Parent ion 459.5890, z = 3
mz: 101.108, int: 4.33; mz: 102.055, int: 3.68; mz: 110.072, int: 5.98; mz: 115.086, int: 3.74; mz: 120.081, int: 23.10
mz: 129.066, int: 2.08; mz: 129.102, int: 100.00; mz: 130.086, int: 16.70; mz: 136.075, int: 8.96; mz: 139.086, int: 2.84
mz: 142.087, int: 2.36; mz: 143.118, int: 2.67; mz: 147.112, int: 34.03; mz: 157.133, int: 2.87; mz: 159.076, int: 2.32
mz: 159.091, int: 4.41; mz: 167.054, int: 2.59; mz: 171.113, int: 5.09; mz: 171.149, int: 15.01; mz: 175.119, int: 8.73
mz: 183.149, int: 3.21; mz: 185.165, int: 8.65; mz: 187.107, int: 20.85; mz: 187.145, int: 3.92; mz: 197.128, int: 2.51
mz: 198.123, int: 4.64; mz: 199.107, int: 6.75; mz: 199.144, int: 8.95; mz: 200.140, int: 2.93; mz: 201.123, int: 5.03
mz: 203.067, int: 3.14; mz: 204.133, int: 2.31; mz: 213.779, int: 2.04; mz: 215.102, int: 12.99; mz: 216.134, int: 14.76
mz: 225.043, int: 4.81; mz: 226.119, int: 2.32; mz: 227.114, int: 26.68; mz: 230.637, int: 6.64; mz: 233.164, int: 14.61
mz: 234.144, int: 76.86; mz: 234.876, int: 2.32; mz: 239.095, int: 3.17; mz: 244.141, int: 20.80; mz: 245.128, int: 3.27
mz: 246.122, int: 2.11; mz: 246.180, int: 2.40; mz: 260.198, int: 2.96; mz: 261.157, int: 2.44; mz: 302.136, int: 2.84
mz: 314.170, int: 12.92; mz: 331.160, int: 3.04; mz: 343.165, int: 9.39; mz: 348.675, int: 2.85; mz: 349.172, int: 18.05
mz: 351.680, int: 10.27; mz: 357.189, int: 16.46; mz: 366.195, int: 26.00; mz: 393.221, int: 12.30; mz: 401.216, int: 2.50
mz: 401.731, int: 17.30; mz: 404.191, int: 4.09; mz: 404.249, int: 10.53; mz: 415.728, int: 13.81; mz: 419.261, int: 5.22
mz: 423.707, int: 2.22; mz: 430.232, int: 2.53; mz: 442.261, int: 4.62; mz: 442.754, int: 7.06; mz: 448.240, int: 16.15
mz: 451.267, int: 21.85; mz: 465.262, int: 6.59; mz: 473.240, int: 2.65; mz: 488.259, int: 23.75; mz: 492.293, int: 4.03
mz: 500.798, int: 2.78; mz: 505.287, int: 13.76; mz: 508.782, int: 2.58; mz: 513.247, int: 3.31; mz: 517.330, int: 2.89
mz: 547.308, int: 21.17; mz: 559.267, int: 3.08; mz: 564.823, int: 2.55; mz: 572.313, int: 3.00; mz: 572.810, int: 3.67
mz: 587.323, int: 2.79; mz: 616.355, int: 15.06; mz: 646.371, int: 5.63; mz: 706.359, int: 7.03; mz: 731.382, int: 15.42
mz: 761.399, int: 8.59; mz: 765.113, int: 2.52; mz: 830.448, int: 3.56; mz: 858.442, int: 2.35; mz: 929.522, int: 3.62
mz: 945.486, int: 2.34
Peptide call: SRPFKDVVVDSK (0.99)
Precursor mass error: -0.6 ppm | Share of listed intensity explained: 66% | Backbone bonds with an ion: 9 of 11 | Protein match: Fibrinogen alpha chain isoform X1 (fga, A0A1S3SBW9) | Protein positions: 223-234 | Taxon: Salmo salar | Observed mass: 1375.745 Da | Residues the ladder does not order: S1-R2, P3-F4
Peak identities: 147.112: y1; 234.144: y2; 349.172: y3; 448.240: y4; 547.308: y5; 646.371: y6; 761.399: y7; 244.141: b2; 488.259: b4; 616.355: b5; 731.382: b6; 366.195: b6(2+); 830.448: b7; 415.728: b7(2+); 929.522: b8; 465.262: b8(2+); 572.313: b10(2+); 129.102: y1-18; 130.086: y1-17; 216.134: y2-18; 331.160: y3-18; 430.232: y4-18; 227.114: b2-17; 357.189: b6-18(2+); 171.149: internal VV-28; 187.107: internal DV-28; 199.144: internal VV; 203.067: internal DS; 215.102: internal DV; 245.128: internal PF; 302.136: internal VDS; 314.170: internal DVV; 101.108: immonium K; 120.081: immonium F; 572.810: b10(2+) isotope

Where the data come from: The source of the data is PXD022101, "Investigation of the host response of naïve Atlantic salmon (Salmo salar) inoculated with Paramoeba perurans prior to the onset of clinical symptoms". Organism: Salmo salar. Sample details: material: blood serum. Protease for the digest: trypsin. These are HCD spectra acquired on Q Exactive.